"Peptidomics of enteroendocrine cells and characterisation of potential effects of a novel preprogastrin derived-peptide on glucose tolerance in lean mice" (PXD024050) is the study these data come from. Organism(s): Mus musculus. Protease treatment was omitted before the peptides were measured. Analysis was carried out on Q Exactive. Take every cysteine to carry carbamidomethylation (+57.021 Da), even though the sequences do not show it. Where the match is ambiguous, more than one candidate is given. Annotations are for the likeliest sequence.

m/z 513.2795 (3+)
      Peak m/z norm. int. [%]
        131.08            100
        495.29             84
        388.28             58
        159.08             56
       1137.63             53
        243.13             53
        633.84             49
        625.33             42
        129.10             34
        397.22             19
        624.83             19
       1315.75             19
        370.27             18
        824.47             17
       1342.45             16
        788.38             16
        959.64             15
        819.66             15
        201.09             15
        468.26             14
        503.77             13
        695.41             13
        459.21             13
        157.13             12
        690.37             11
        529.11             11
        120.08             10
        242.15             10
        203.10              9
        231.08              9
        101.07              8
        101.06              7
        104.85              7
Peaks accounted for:
a2	131.08
b2	159.08
y10	1137.63
y2-NH3	243.13
y11++	633.84
y11-NH3++	625.33
y3	397.22
y11-H2O++	624.83
y7	824.47
int EA	201.09
y4	468.26
y6	695.41
y12++	690.37
y2-H2O	242.15
immonium Q	101.07
Proposed sequence: SAIEAELEKVAHQL [very strong, 99%]
Monoisotopic mass: 1536.8148 Da | Bonds covered: 7 of 13 | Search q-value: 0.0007 | Organism: Mus musculus | Precursor neutral mass: 1536.817 Da | Order not shown by the fragments: S1-A2, A5-L7, K9-V10, H12-L14